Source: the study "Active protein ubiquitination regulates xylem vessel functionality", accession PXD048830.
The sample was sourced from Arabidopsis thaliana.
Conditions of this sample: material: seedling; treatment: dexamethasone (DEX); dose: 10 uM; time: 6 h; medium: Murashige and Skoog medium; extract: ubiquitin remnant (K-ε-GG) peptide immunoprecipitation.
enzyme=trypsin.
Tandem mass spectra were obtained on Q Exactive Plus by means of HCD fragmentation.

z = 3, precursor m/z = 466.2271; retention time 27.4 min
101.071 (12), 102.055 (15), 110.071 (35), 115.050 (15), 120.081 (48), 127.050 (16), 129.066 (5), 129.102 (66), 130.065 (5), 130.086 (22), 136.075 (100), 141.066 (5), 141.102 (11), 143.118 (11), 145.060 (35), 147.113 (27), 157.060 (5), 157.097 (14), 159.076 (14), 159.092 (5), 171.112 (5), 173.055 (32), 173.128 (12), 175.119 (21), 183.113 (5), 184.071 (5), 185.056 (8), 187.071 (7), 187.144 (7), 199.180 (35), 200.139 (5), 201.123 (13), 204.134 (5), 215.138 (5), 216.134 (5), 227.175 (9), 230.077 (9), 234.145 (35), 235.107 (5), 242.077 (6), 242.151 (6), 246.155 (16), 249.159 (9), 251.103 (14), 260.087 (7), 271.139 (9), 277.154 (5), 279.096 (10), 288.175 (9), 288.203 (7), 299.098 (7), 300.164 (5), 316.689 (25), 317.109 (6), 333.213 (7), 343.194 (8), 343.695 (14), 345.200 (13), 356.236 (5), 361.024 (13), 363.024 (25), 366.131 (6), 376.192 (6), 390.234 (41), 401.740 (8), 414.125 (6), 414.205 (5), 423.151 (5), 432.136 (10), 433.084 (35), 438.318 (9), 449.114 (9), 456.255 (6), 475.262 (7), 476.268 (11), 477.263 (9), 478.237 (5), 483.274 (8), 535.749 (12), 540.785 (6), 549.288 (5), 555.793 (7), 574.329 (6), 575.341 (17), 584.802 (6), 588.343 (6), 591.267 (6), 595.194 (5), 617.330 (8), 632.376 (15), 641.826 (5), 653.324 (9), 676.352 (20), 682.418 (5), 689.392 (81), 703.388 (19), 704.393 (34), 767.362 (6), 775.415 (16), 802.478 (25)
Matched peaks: 147.113: y1 +K, 234.145: y2 +S, 333.213: y3 +V, 390.234: y4 +G, 632.376: y5 +K(gg), 316.689: y5^2, 689.392: y6 +G, 345.200: y6^2, 802.478: y7 +L, 401.740: y7^2, 483.274: y8^2 +Y, 540.785: y9^2 +D, 173.055: b2 +DG, 230.077: b3 +G, 317.109: b4 +S, 432.136: b5 +D, 595.194: b6 +Y, 129.102: y1-H2O, 130.086: y1-NH3, 216.134: y2-H2O, 299.098: b4-H2O, 414.125: b5-H2O, 145.060: a2, 242.077: int GSD-H2O, 260.087: int GSD, 366.131: int SDY, 423.151: int GSDY, 456.255: int GK(gg)GV, 136.075: imm. Y
Best hit: DGGSDYLGK(gg)GVSK (99%)
Mods: a diglycine remnant of ubiquitin on K9
Elemental formula: C58H93N17O23
Calculated monoisotopic mass: 1395.6630 Da
Mass error: -2.5 ppm
Share of listed intensity explained: 44%
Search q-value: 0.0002
Neutral mass: 1395.659 Da
Residues whose order the peaks leave open: D1-G2